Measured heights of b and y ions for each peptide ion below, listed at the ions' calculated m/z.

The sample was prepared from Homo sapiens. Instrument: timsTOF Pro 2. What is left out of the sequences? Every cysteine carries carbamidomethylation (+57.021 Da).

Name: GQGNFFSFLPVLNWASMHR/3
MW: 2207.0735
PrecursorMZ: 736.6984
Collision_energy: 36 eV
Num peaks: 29
312.178 53 y2
394.187 59 y6(2+)
443.218 39 y3
504.220 30 b5
507.751 36 y8(2+)
530.250 7 y4
601.287 45 y5
605.811 44 y10(2+)
662.353 64 y11(2+)
735.887 45 y12(2+)
738.321 47 b7
779.403 100 y13(2+)
787.367 35 y6
852.938 46 y14(2+)
885.389 51 b8
901.410 56 y7
926.472 34 y15(2+)
983.493 53 y16(2+)
998.473 52 b9
1012.004 42 y17(2+)
1014.494 51 y8
1017.488 55 b18(2+)
1095.526 31 b10
1113.562 37 y9
1194.594 14 b11
1210.615 48 y10
1307.678 40 b12
1323.699 25 y11
1470.767 40 y12

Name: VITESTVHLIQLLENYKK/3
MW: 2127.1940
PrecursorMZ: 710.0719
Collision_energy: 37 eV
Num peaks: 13
434.232 80 b8(2+)
530.282 82 b5
552.314 68 y4
681.357 84 y5
749.443 8 y12(2+)
794.441 18 y6
907.525 85 y7
908.004 43 y15(2+)
958.528 100 y16(2+)
1015.070 83 y17(2+)
1035.583 79 y8
1148.667 49 y9
1261.751 48 y10

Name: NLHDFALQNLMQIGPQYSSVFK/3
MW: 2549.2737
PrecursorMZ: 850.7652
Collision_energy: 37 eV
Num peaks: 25
294.181 42 y2
478.248 60 y8(2+)
506.759 88 y9(2+)
527.259 70 b9(2+)
583.801 81 b10(2+)
627.289 67 b5
627.330 100 y11(2+)
649.322 68 b11(2+)
698.326 37 b6
713.351 46 b12(2+)
730.377 19 y6
798.404 25 b14(2+)
806.414 53 y14(2+)
811.410 31 b7
858.436 24 y7
939.468 64 b8
955.488 30 y8
1012.510 47 y9
1053.511 27 b9
1079.523 33 b19(2+)
1125.594 32 y10
1162.081 58 y20(2+)
1253.652 29 y11
1297.636 5 b11
1425.694 29 b12

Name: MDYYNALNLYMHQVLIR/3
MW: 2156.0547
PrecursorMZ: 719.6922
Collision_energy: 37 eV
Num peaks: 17
247.075 100 b2
401.287 76 y3
410.138 44 b3
448.760 79 y7(2+)
500.355 58 y4
628.414 58 y5
643.856 59 y10(2+)
700.398 58 y11(2+)
735.916 79 y12(2+)
765.473 75 y6
792.938 38 y13(2+)
874.469 15 y14(2+)
896.513 8 y7
956.001 76 y15(2+)
1013.514 54 y16(2+)
1059.577 39 y8
1172.661 29 y9

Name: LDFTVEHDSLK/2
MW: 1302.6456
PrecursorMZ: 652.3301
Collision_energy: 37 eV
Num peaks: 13
229.118 50 b2
260.197 100 y2
376.187 69 b3
462.256 55 y4
477.234 54 b4
599.315 53 y5
728.357 52 y6
827.426 84 y7
928.473 98 y8
957.431 50 b8
1044.463 31 b9
1075.542 60 y9
1190.569 34 y10

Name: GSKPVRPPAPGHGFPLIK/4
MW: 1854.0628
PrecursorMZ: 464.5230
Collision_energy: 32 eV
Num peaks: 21
260.197 46 y2
370.208 8 b4
373.281 27 y3
434.756 47 y8(2+)
470.334 100 y4
483.282 79 y9(2+)
522.801 38 b11(2+)
591.331 73 b12(2+)
617.402 77 y5
619.841 56 b13(2+)
625.378 32 b6
674.424 49 y6
693.375 61 b14(2+)
693.904 51 y13(2+)
791.964 65 y15(2+)
798.444 70 b16(2+)
868.504 36 y8
890.521 49 b9
965.557 23 y9
1036.594 36 y10
1044.595 37 b11

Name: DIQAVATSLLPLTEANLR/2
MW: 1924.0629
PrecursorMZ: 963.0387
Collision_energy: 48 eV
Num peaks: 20
357.177 24 b3
402.246 11 y3
428.214 19 b4
473.283 19 y4
527.282 43 b5
598.320 22 b6
602.326 16 y5
699.367 15 b7
703.373 28 y6
786.399 16 b8
816.457 16 y7
899.483 14 b9
913.510 100 y8
1012.567 20 b10
1026.594 28 y9
1139.678 14 y10
1226.710 15 y11
1327.758 26 y12
1398.795 5 y13
1568.901 11 y15

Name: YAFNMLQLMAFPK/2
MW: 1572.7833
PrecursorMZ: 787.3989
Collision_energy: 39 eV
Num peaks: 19
235.108 94 b2
244.166 52 y2
382.176 50 b3
391.234 53 y3
462.271 57 y4
496.219 38 b4
593.312 49 y5
627.260 69 b5
706.396 69 y6
740.344 40 b6
834.454 100 y7
868.402 67 b7
947.538 78 y8
981.486 20 b8
1078.579 58 y9
1183.564 38 b10
1192.622 90 y10
1339.690 20 y11
1410.727 22 y12

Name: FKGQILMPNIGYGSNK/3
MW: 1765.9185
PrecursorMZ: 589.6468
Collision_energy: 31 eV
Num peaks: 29
261.156 17 y2
276.171 21 b2
333.192 30 b3
348.188 26 y3
369.693 26 y7(2+)
405.209 36 y4
461.251 29 b4
475.241 73 y9(2+)
540.761 27 y10(2+)
568.273 72 y5
571.823 29 b10(2+)
574.335 41 b5
600.334 15 b11(2+)
625.294 100 y6
687.419 63 b6
738.378 70 y7
746.385 21 y14(2+)
753.892 18 b14(2+)
810.432 23 y15(2+)
818.459 72 b7
852.421 29 y8
915.512 14 b8
949.474 28 y9
1029.555 33 b9
1080.514 5 y10
1142.639 19 b10
1193.598 21 y11
1199.661 7 b11
1419.745 2 b13

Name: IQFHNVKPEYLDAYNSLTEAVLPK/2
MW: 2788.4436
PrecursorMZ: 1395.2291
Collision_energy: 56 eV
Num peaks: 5
656.398 12 y6
757.445 100 y7
867.484 46 b7
1234.668 56 y11
1305.705 53 y12

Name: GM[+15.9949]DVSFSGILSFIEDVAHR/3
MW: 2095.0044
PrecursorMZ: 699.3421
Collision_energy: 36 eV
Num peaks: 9
383.215 62 y3
419.159 66 b4
482.283 100 y4
597.310 70 y5
726.353 59 y6
839.433 59 y15(2+)
839.437 54 y7
1186.621 64 y10
1299.706 20 y11